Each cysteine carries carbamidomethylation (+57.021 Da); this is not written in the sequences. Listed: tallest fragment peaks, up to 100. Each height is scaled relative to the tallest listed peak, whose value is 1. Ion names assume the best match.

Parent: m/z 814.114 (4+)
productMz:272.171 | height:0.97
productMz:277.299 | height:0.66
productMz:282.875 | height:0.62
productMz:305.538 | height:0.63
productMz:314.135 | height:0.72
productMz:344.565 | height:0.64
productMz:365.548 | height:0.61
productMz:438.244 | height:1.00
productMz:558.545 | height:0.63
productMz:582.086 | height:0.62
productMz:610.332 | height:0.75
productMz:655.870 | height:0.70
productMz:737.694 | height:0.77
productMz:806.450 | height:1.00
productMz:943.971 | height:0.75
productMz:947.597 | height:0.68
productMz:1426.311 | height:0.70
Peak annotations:
  438.244 y4
  610.332 y6
  806.450 y8
  314.135 PDT internal
Peptide matches:
1. AEVTEEIEDSKEEEEEEEPDTPVTAPGHK (60%)

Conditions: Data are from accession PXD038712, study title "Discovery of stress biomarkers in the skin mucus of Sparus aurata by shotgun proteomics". Derived from Sparus aurata. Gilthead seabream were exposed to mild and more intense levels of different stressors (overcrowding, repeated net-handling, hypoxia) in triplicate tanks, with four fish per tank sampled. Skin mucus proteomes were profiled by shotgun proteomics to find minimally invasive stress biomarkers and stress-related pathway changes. The peptides result from digestion with trypsin. Instrument = Q Exactive.